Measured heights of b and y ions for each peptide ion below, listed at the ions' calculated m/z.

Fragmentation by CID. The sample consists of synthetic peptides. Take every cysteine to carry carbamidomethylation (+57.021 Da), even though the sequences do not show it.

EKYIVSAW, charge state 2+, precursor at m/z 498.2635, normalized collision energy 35
205.097:100.0 y1
258.145:7.1 b2
276.134:15.3 y2
360.700:3.1 b6++
363.166:76.5 y3
396.219:8.2 b7++
421.208:6.1 b3
433.742:7.1 y7++
462.235:66.3 y4
534.292:19.4 b4
575.319:5.1 y5
633.361:24.5 b5
720.393:4.1 b6
738.382:18.4 y6
791.430:41.8 b7
866.477:4.1 y7

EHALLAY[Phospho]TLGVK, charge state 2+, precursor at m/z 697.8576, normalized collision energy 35
246.181:3.0 y2
267.109:14.0 b2
303.203:9.0 y3
318.179:3.0 b6++
338.146:19.0 b3
380.686:2.0 y6++
416.287:6.0 y4
439.694:2.0 b7++
451.230:18.0 b4
472.746:8.0 y8++
490.218:10.0 b8++
517.334:9.0 y5
529.288:2.0 y9++
546.760:7.0 b9++
564.314:22.0 b5
564.807:7.0 y10++
575.271:6.0 b10++
624.805:8.0 b11++
633.336:19.0 y11++
635.351:61.0 b6
760.364:100.0 y6
831.401:86.0 y7
878.381:4.0 b7
944.485:96.0 y8
979.428:4.0 b8
1057.569:37.0 y9
1092.513:3.0 b9
1128.606:45.0 y10
1149.534:5.0 b10
1248.602:29.0 b11
1265.665:2.0 y11

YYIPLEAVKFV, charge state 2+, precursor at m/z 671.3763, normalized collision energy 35
265.155:9.0 y2
327.134:54.0 b2
393.250:17.0 y3
440.218:20.0 b3
451.771:4.0 y8++
492.318:3.0 y4
508.313:14.0 y9++
537.271:2.0 b4
539.303:4.0 b9++
563.355:6.0 y5
612.837:15.0 b10++
650.355:5.0 b5
692.398:8.0 y6
779.397:3.0 b6
805.482:1.0 y7
850.435:4.0 b7
902.535:100.0 y8
949.503:19.0 b8
1015.619:13.0 y9
1077.598:11.0 b9
1224.666:2.0 b10

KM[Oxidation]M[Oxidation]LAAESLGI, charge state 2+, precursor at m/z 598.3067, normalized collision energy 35
189.123:6.0 y2
302.207:8.0 y3
339.669:2.0 b6++
389.239:11.0 y4
404.191:3.0 b7++
423.173:3.0 b3
447.707:9.0 b8++
504.249:23.0 b9++
518.282:31.0 y5
532.759:100.0 b10++
536.257:13.0 b4
589.319:70.0 y6
607.294:14.0 b5
660.356:7.0 y7
678.331:26.0 b6
773.440:3.0 y8
807.374:25.0 b7
894.406:20.0 b8
920.476:5.0 y9
1007.490:30.0 b9
1064.511:12.0 b10

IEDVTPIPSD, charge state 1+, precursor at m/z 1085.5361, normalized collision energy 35
318.130:8.0 y3
457.229:2.0 b4
528.266:40.0 y5
558.277:9.0 b5
629.314:13.0 y6
655.330:9.0 b6
728.383:2.0 y7
768.414:100.0 b7
843.409:3.0 y8
865.467:3.0 b8
952.499:10.0 b9

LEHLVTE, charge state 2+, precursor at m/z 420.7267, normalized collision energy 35
148.060:33.0 y1
243.134:2.0 b2
249.108:81.0 y2
347.200:8.0 b6++
348.177:5.0 y3
364.185:2.0 y6++
380.193:6.0 b3
461.261:2.0 y4
493.277:14.0 b4
592.345:100.0 b5
598.320:3.0 y5
693.393:70.0 b6
727.362:1.0 y6

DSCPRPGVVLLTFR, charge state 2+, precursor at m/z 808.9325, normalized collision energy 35
501.311:1.0 y9++
616.251:2.0 b5
627.888:6.0 y11++
707.903:1.0 y12++
748.472:2.0 y6
751.419:100.0 y13++
968.462:2.0 b9
1001.614:12.0 y9
1081.546:2.0 b10
1194.630:2.0 b11
1442.746:2.0 b13

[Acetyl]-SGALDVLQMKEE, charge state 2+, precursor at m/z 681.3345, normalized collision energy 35
258.108:10.0 b3
277.103:24.0 y2
371.193:10.0 b4
389.194:5.0 y6++
405.198:34.0 y3
486.219:17.0 b5
536.238:34.0 y4
543.287:22.0 b10++
552.784:3.0 y9++
585.288:42.0 b6
588.302:3.0 y10++
607.808:20.0 b11++
616.813:14.0 y11++
664.297:34.0 y5
698.372:43.0 b7
777.381:22.0 y6
826.430:14.0 b8
876.450:6.0 y7
957.471:100.0 b9
991.477:10.0 y8
1085.566:43.0 b10
1104.561:3.0 y9
1214.609:42.0 b11

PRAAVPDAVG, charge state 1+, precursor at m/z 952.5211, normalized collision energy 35
396.235:2.0 b4
458.225:2.0 y5
495.304:10.0 b5
707.383:100.0 b7
778.421:6.0 b8
855.468:1.0 y9
877.489:10.0 b9

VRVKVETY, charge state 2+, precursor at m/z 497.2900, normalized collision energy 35
182.081:28.4 y1
242.174:1.2 b4++
256.177:14.8 b2
283.129:70.4 y2
291.708:3.7 b5++
320.171:1.2 y5++
355.245:8.6 b3
356.229:13.6 b6++
406.753:60.5 b7++
412.171:3.7 y3
447.756:3.7 y7++
483.340:32.1 b4
511.240:1.2 y4
582.409:39.5 b5
639.335:3.7 y5
711.451:100.0 b6
738.403:11.1 y6
812.499:8.6 b7